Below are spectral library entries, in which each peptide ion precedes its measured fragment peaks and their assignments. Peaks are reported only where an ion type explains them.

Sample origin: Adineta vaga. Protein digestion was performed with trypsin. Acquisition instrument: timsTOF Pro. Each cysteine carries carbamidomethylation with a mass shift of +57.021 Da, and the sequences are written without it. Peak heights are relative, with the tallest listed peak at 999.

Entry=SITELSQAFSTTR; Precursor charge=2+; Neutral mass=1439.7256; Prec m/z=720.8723
276.166  54 [y2]
377.216  38 [y3]
413.205  94 [b4-H2O]
431.214  337 [b4]
440.711  68 [y8-NH3++]
464.248  215 [y4]
505.767  90 [y9++]
516.304  49 [a5]
526.287  76 [b5-H2O]
544.298  136 [b5]
611.315  481 [y5]
613.320  60 [b6-H2O]
631.332  103 [b6]
682.353  472 [y6]
711.865  113 [p-H2O++]
712.362  210 [p-NH3++]
810.412  327 [y7]
830.419  49 [b8]
880.420  56 [y8-NH3]
897.442  999 [y8]
1010.531  211 [y9]
END
Conf.: very high